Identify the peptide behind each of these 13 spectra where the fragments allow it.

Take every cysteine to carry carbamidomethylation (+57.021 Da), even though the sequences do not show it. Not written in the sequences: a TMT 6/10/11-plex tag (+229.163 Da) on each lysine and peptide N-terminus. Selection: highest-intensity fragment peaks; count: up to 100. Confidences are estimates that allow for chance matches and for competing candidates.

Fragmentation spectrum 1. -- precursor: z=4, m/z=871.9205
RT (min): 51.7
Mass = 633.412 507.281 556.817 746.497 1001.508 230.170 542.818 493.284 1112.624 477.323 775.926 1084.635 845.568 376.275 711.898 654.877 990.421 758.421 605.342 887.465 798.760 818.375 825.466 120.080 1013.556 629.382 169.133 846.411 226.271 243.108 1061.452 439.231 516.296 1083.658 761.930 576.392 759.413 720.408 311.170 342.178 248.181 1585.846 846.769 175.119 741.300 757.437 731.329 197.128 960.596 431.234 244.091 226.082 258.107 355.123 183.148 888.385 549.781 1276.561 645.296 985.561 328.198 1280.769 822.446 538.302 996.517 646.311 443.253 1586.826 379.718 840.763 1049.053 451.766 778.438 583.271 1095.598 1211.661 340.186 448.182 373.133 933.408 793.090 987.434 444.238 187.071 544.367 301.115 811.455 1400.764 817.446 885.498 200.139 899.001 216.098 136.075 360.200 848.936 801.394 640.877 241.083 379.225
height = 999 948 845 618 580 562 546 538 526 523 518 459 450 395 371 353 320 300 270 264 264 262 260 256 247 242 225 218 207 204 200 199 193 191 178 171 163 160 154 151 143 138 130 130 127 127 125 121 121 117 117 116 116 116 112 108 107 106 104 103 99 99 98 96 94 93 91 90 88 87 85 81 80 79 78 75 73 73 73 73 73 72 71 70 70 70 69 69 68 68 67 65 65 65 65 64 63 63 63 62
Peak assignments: 175.119: y1 | 360.200: y3 | 431.234: y4 | 818.375: y8 | 933.408: y9 | 990.421: y10 | 1061.452: y11 | 1276.561: y13 | 516.296: b3 | 629.382: b4 | 758.421: b5 | 887.465: b6 | 1001.508: b7 | 1211.661: b9 | 230.170: whole tag
Likeliest peptide: GTQIEENPLEENILAGEAASQAGDSGNEAANR [high]
Elemental formula: C139[13C]4H231N42[15N]O58
Explained intensity: 17%
Source protein: Ankyrin repeat and IBR domain-containing protein 1 (ANKIB1, Q9P2G1)
Residues: 1034-1065

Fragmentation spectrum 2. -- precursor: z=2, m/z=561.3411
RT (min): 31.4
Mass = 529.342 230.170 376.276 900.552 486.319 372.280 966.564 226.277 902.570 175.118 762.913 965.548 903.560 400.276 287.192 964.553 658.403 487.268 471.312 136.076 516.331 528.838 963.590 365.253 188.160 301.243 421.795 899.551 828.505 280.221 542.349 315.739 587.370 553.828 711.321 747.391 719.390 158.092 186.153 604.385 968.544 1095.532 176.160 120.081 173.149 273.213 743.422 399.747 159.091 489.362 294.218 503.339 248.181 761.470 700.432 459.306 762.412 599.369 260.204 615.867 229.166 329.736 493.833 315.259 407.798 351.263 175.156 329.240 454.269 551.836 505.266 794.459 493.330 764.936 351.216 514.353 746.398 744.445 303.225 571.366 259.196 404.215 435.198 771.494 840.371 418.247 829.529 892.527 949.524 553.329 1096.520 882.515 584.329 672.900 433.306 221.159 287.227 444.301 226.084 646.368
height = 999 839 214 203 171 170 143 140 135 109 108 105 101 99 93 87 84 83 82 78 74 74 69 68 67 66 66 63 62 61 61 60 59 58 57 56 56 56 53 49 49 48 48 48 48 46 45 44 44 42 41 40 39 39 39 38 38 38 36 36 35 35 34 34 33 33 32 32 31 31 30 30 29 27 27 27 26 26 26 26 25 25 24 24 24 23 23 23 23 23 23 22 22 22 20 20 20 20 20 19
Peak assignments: 376.276: y1 | 418.247: y6(2+) | 287.192: b1 | 400.276: b2 | 471.312: b3 | 542.349: b4 | 599.369: b5 | 746.398: b6 | 516.331: y3-64 | 587.370: y4-64 | 658.403: y5-64 | 771.494: y6-64 | 259.196: a1 | 372.280: a2 | 514.353: a4 | 529.342: precursor-64(2+) | 230.170: whole tag
Likeliest peptide: GIAAGM[+15.9949]K [high]
Elemental formula: C43[13C]8H90N10[15N]2O13S
Explained intensity: 41%

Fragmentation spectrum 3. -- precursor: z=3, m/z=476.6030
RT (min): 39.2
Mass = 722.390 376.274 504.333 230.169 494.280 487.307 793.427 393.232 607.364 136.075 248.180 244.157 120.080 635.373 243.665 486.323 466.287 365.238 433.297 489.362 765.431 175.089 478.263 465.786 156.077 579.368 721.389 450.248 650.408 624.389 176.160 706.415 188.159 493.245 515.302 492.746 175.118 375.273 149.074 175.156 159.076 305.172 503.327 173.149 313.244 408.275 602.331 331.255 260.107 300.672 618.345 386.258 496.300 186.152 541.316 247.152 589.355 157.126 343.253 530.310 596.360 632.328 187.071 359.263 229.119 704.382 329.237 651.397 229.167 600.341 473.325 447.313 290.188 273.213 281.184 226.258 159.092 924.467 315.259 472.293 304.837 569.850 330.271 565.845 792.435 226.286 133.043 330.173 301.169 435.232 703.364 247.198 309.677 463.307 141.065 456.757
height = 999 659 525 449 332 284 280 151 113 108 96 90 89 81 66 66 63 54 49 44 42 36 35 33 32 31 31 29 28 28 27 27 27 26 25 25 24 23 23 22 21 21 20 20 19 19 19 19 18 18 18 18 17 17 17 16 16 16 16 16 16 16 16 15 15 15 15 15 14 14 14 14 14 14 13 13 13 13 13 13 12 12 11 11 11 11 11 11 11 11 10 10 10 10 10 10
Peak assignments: 376.274: y1 | 504.333: y2 | 635.373: y3 | 706.415: y4 | 393.232: b1 | 494.280: b2 | 607.364: b3 | 722.390: b4 | 793.427: b5 | 924.467: b6 | 486.323: y2-18 | 487.307: y2-17 | 244.157: y2-17(2+) | 618.345: y3-17 | 309.677: y3-17(2+) | 589.355: b3-18 | 704.382: b4-18 | 365.238: a1 | 466.287: a2 | 579.368: a3 | 765.431: a5 | 159.076: internal DA-28 | 187.071: internal DA | 229.119: internal ID | 260.107: internal MQ | 136.075: immonium Y | 230.169: whole tag
Likeliest peptide: YTIDAMQK [very high]
Elemental formula: C58[13C]8H108N12[15N]2O18S
Explained intensity: 75%
Source protein: Ubiquitin carboxyl-terminal hydrolase 36 (USP36, Q9P275)
Residues: 215-222

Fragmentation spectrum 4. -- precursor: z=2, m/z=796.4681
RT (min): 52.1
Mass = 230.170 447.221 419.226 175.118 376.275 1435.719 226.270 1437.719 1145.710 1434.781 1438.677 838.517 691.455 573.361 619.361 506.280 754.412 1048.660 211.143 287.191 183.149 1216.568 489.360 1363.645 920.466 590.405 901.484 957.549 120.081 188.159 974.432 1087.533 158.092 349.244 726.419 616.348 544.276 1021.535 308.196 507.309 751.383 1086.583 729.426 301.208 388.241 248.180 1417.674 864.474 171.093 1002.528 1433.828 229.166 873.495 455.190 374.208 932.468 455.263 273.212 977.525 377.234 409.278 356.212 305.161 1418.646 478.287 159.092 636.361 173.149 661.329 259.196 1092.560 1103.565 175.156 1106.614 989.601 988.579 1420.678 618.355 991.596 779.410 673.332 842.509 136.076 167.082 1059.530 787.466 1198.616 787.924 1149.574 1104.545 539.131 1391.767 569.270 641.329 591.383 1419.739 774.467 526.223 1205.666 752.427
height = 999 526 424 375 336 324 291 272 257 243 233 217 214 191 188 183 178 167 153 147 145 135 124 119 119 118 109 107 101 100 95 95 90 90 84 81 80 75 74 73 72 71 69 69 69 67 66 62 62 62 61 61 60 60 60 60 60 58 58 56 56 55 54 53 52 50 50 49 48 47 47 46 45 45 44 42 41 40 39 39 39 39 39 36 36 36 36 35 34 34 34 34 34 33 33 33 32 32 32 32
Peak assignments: 376.275: y1 | 489.360: y2 | 590.405: y3 | 691.455: y4 | 838.517: y5 | 1048.660: y7 | 1145.710: y8 | 573.361: y8(2+) | 287.191: b1 | 447.221: b2 | 544.276: b3 | 641.329: b4 | 754.412: b5 | 901.484: b6 | 1002.528: b7 | 1103.565: b8 | 259.196: a1 | 419.226: a2 | 726.419: a5 | 787.466: precursor-18(2+) | 308.196: internal PPL | 455.263: internal PPLF | 120.081: immonium F | 230.170: whole tag
Likeliest peptide: GCPPLFTTLK [very high]
Elemental formula: C68[13C]8H124N14[15N]2O18S
Explained intensity: 43%
Source protein: N-alpha-acetyltransferase 16, NatA auxiliary subunit (NAA16, Q6N069)
Residues: 321-330

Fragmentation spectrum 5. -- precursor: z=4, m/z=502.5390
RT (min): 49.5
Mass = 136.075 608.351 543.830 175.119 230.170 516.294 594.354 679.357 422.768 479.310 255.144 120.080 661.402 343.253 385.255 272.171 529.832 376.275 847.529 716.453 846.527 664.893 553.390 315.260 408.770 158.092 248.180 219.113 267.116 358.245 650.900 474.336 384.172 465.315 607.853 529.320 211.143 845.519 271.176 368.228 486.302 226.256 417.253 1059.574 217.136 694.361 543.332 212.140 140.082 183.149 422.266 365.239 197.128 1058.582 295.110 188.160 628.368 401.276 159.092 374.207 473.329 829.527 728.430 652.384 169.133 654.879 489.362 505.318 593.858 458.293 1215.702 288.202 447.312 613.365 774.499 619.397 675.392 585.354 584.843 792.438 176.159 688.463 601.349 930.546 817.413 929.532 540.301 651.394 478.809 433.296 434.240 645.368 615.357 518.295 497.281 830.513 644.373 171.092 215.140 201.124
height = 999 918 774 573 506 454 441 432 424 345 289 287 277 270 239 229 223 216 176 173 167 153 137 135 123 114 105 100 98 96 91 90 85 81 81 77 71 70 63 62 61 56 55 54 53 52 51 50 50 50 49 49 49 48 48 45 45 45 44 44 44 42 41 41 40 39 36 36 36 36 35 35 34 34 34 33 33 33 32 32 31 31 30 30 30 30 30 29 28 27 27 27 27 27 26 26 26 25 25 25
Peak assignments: 175.119: y1 | 272.171: y2 | 385.255: y3 | 516.294: y4 | 679.357: y5 | 792.438: y6 | 358.245: b2(2+) | 422.768: b3(2+) | 479.310: b4(2+) | 543.830: b5(2+) | 1215.702: b6 | 608.351: b6(2+) | 664.893: b7(2+) | 158.092: y1-17 | 255.144: y2-17 | 368.228: y3-17 | 183.149: internal LP-28 | 211.143: internal LP | 267.116: internal YM-28 | 295.110: internal YM | 136.075: immonium Y | 230.170: whole tag
Likeliest peptide: QKELEEIYMLPR [very high]
Elemental formula: C85[13C]8H153N19[15N]2O25S
Explained intensity: 55%

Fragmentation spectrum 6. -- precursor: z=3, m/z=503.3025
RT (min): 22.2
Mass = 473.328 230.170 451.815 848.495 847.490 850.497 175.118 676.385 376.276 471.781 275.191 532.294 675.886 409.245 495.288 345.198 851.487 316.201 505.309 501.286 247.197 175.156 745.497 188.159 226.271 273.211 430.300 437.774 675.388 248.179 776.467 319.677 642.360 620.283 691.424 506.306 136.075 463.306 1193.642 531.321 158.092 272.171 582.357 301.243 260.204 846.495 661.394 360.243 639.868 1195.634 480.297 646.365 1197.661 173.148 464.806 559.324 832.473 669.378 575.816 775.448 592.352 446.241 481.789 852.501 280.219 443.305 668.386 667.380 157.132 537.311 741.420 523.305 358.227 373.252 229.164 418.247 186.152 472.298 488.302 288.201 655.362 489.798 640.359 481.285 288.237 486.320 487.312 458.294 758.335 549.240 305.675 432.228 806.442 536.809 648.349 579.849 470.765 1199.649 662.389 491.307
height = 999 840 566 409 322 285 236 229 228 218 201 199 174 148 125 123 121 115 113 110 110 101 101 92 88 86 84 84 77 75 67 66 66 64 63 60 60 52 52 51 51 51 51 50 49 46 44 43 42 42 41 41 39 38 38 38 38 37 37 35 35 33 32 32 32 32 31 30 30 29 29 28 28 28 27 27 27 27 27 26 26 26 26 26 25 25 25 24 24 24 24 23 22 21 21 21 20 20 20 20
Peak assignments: 376.276: y1 | 463.306: y2 | 592.352: y3 | 691.424: y4 | 806.442: y5 | 582.357: y6(2+) | 345.198: b1 | 409.245: b3(2+) | 523.305: b5(2+) | 230.170: whole tag
Likeliest peptide: DKDVESK [high]
Elemental formula: C57[13C]12H117N12[15N]3O21
Explained intensity: 17%
Source protein: Phosphofurin acidic cluster sorting protein 2 (PACS2, Q86VP3)
Residues: 822-828

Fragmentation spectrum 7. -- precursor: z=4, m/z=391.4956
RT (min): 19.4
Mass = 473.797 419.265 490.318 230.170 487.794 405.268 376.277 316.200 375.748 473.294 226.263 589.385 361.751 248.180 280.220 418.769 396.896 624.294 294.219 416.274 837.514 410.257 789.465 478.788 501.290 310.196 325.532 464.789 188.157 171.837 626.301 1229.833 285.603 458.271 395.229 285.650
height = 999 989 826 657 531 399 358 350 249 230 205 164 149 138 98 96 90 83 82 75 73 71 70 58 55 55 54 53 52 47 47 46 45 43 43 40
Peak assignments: 376.277: y1 | 490.318: y2 | 589.385: y3 | 294.219: b1(2+) | 375.748: b2(2+) | 837.514: b3 | 419.265: b3(2+) | 487.794: b4(2+) | 325.532: b4(3+) | 473.294: y2-17 | 410.257: b3-18(2+) | 478.788: b4-18(2+) | 230.170: whole tag
Likeliest peptide: KYSHVNK [very high]
Elemental formula: C63[13C]12H122N15[15N]3O17
Explained intensity: 57%
Source protein: Structural maintenance of chromosomes protein 3 (SMC3, Q9UQE7)
Residues: 978-984

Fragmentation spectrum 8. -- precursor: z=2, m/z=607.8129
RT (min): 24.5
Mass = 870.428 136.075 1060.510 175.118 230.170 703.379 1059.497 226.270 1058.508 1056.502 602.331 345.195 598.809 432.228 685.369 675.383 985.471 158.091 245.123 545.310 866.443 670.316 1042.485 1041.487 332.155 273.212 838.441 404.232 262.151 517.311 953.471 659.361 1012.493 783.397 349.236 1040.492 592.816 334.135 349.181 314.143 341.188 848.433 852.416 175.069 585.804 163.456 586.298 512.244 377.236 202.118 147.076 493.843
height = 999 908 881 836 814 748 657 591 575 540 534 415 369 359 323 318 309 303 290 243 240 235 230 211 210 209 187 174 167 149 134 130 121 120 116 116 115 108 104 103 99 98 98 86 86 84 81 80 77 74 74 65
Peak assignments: 175.118: y1 | 262.151: y2 | 349.181: y3 | 512.244: y4 | 670.316: y6 | 783.397: y7 | 870.428: y8 | 345.195: b1 | 432.228: b2 | 545.310: b3 | 602.331: b4 | 703.379: b5 | 866.443: b6 | 953.471: b7 | 158.091: y1-17 | 245.123: y2-17 | 332.155: y3-17 | 852.416: y8-18 | 685.369: b5-18 | 848.433: b6-18 | 404.232: a2 | 517.311: a3 | 675.383: a5 | 598.809: precursor-18(2+) | 147.076: internal SS-28 | 175.069: internal SS | 136.075: immonium Y | 230.170: whole tag
Likeliest peptide: DSLGTYSSR [very high]
Elemental formula: C48[13C]4H84N13[15N]O19
Explained intensity: 62%
Source protein: 182 kDa tankyrase-1-binding protein (TNKS1BP1, Q9C0C2)
Residues: 871-879

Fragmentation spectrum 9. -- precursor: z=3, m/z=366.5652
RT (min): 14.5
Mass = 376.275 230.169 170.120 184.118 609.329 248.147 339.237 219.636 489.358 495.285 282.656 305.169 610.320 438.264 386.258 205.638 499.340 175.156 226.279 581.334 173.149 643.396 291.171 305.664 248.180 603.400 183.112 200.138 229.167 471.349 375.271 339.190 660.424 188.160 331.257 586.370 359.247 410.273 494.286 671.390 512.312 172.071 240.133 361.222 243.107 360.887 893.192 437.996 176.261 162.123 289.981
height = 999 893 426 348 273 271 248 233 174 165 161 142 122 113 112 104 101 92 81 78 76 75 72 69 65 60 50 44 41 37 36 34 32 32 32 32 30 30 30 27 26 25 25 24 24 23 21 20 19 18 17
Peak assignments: 376.275: y1 | 489.358: y2 | 603.400: y4 | 660.424: y5 | 184.118: b1(2+) | 438.264: b2 | 219.636: b2(2+) | 495.285: b3 | 248.147: b3(2+) | 609.329: b5 | 305.169: b5(2+) | 359.247: y1-17 | 471.349: y2-18 | 586.370: y4-17 | 643.396: y5-17 | 339.237: a1 | 410.273: a2 | 581.334: a5 | 360.887: precursor-17(3+) | 172.071: internal GGG | 243.107: internal AGGG | 230.169: whole tag | 361.222: precursor-17(3+) M+1
Likeliest peptide: HAGGGLK [moderate]

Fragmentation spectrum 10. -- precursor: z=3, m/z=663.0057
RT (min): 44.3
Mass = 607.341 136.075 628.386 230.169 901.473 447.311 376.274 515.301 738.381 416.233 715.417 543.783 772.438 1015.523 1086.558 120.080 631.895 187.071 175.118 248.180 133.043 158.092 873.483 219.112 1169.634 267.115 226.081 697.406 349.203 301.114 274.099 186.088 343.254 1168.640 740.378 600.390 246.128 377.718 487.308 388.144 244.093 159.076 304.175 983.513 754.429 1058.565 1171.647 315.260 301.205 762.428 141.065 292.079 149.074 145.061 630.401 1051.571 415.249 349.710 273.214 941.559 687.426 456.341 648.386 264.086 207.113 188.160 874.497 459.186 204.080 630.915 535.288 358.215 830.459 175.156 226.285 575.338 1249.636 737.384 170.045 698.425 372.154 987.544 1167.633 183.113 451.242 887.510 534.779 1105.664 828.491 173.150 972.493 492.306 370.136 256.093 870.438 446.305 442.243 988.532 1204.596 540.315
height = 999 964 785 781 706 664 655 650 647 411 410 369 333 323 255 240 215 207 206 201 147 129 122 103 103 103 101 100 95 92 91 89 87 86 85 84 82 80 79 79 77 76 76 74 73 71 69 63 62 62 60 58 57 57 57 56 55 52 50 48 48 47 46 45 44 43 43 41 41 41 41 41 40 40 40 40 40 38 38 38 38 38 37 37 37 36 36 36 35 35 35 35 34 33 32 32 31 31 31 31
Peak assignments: 376.274: y1 | 447.311: y2 | 607.341: y3 | 304.175: y3(2+) | 738.381: y4 | 301.205: b1 | 416.233: b2 | 515.301: b3 | 628.386: b4 | 715.417: b5 | 772.438: b6 | 901.473: b7 | 1015.523: b8 | 1086.558: b9 | 697.406: b5-18 | 754.429: b6-18 | 273.214: a1 | 487.308: a3 | 600.390: a4 | 687.426: a5 | 873.483: a7 | 1058.565: a9 | 145.061: internal SG | 158.092: internal NA-28 | 159.076: internal GE-28 | 186.088: internal NA | 187.071: internal GE | 226.081: internal EN-18 | 244.093: internal EN | 292.079: internal MC | 301.114: internal GEN | 388.144: internal SGEN | 133.043: immonium C(cam) | 136.075: immonium Y | 230.169: whole tag
Likeliest peptide: ADVLSGENAYMCAK [very high]
Elemental formula: C79[13C]8H141N19[15N]2O27S2
Explained intensity: 71%
Source protein: Ubiquitin carboxyl-terminal hydrolase 36 (USP36, Q9P275)
Residues: 291-304

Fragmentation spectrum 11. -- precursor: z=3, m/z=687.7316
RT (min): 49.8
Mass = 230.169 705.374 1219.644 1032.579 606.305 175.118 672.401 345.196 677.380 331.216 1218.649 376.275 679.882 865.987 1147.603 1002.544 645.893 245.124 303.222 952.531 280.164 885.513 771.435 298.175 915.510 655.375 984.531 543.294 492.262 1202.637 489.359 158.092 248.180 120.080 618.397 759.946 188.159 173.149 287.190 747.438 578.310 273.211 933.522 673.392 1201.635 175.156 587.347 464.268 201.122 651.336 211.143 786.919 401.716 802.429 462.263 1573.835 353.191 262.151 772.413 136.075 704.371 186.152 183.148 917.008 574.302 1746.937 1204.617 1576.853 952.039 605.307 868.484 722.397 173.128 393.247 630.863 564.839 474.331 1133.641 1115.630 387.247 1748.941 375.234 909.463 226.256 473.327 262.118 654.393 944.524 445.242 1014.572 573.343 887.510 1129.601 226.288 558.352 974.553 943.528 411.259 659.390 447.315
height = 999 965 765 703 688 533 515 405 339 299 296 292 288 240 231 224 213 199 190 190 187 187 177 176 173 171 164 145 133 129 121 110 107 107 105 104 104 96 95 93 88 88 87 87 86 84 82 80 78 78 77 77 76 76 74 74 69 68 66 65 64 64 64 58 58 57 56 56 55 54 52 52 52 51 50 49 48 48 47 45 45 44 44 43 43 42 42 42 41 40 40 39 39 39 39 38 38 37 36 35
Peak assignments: 376.275: y1 | 489.359: y2 | 618.397: y3 | 747.438: y4 | 933.522: y5 | 645.893: y6(2+) | 759.946: y8(2+) | 865.987: y10(2+) | 331.216: b1 | 543.294: b3 | 564.839: b6(2+) | 722.397: b8(2+) | 786.919: b9(2+) | 915.510: y5-18 | 303.222: a1 | 230.169: whole tag
Likeliest peptide: TPDLDKWEEIK [very high]
Elemental formula: C86[13C]12H156N17[15N]3O27
Explained intensity: 22%
Source protein: Rapamycin-insensitive companion of mTOR (RICTOR, Q6R327)
Residues: 911-921

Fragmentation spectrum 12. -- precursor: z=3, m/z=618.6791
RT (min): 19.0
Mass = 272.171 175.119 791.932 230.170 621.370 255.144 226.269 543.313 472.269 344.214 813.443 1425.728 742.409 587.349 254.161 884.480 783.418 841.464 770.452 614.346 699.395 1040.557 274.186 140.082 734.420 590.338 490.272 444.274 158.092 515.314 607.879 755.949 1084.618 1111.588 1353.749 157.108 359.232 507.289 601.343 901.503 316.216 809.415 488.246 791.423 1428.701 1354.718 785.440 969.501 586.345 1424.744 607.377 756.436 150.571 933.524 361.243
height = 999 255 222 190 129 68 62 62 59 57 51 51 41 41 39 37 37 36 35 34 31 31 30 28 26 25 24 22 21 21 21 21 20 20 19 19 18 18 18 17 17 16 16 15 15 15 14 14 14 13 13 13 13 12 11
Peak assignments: 175.119: y1 | 272.171: y2 | 344.214: b1 | 472.269: b2 | 543.313: b3 | 614.346: b4 | 742.409: b5 | 813.443: b6 | 884.480: b7 | 621.370: b8(2+) | 734.420: b10(2+) | 791.932: b11(2+) | 157.108: y1-18 | 158.092: y1-17 | 254.161: y2-18 | 255.144: y2-17 | 783.418: b11-17(2+) | 316.216: a1 | 444.274: a2 | 515.314: a3 | 230.170: whole tag
Likeliest peptide: NQAAQAAKPEDPR [very high]
Elemental formula: C73[13C]8H134N22[15N]2O25
Explained intensity: 76%
Source protein: G2 and S phase-expressed protein 1 (GTSE1, Q9NYZ3)
Residues: 118-130

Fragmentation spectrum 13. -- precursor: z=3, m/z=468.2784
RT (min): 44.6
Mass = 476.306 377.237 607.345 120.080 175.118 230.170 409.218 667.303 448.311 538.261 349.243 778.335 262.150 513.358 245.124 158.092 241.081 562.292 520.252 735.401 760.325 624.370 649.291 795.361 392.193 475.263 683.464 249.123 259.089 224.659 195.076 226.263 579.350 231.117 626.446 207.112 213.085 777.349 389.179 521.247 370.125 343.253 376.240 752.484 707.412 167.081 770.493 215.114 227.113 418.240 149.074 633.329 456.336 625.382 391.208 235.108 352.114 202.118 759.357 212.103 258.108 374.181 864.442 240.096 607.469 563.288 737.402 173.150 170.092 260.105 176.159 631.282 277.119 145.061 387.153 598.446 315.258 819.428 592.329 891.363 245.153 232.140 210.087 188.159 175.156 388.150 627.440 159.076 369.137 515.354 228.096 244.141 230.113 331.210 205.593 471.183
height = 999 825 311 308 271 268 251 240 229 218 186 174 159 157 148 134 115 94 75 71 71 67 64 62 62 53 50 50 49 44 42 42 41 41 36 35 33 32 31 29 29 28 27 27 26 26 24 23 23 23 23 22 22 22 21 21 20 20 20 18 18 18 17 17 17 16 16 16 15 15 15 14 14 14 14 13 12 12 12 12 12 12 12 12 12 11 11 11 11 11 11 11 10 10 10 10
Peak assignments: 175.118: y1 | 232.140: y2 | 331.210: y3 | 418.240: y4 | 475.263: y5 | 562.292: y6 | 633.329: y7 | 343.253: b1 | 456.336: b2 | 513.358: b3 | 626.446: b4 | 683.464: b5 | 770.493: b6 | 158.092: y1-17 | 215.114: y2-17 | 752.484: b6-18 | 315.258: a1 | 598.446: a4 | 230.170: whole tag
Likeliest peptide: LLGLGSASGSVGR [high]
Elemental formula: C57[13C]4H108N17[15N]O19
Explained intensity: 18%
Source protein: Multiple myeloma tumor-associated protein 2 (MMTAG2, Q9BU76)
Residues: 118-130

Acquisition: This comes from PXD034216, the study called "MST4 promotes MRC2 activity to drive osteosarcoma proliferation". The sample was taken from Homo sapiens. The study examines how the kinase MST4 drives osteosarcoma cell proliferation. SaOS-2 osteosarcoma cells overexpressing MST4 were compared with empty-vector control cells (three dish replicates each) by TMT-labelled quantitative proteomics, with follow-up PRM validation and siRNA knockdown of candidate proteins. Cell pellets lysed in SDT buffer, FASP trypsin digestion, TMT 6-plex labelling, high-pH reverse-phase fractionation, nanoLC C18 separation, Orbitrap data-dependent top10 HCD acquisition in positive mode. The sample: strain: SaOS-2; material: osteosarcoma cells; tmt mix: MST4 overexpression and empty vector control, three replicates each. Digestion: trypsin. For these measurements the instrument was Orbitrap Fusion and fragmentation was done by HCD.